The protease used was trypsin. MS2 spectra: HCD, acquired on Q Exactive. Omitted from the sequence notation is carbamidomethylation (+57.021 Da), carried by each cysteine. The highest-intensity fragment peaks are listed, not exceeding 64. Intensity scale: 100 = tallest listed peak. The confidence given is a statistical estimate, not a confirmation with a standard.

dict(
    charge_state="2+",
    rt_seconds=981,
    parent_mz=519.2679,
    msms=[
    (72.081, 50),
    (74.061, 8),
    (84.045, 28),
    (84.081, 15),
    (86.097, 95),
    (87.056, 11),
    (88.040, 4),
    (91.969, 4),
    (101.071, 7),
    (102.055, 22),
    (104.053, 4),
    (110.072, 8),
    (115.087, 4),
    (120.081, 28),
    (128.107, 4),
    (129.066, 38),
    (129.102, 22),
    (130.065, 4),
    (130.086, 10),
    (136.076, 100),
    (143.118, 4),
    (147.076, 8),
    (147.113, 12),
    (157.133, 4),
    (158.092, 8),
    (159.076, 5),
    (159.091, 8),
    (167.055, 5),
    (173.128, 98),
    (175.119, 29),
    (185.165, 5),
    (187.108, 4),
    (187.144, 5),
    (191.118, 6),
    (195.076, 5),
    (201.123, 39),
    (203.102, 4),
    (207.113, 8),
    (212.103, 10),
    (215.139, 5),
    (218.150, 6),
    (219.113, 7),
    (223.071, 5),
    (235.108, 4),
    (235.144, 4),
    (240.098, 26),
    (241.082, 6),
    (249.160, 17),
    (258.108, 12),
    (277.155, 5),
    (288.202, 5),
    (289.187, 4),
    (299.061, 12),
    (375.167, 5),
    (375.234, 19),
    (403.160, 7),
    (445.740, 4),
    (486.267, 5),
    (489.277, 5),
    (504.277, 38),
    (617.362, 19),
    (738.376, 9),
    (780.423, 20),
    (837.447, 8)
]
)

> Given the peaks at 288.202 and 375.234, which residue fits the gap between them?
The residue mass of serine (S) is 87.032, which matches the gap of 87.032.

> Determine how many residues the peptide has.
Its length is 8 residues.

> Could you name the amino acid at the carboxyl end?
It is arginine (R).

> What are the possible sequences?
QEYLESIR
Certainty: 99%

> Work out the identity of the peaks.
| m/z | ion |
|---|---|
| 136.08 | immonium Y |
| 173.13 | int SI-CO |
| 86.10 | immonium L/I |
| 201.12 | int SI |
| 504.28 | y4+ |
| 175.12 | y1+ |
| 84.05 | immonium E-H2O |
| 240.10 | b2-H2O+ |
| 102.06 | immonium E |
| 780.42 | y6+ |
| 375.23 | y3+ |
| 617.36 | y5+ |
| 249.16 | int YL-CO |
| 258.11 | b2+ |
| 158.09 | y1-NH3+ |
| 403.16 | b3-H2O+ |
| 101.07 | a1+ |
| 241.08 | b2-NH3+ |
| 486.27 | y4-H2O+ |
| 277.16 | int YL |
| 288.20 | y2+ |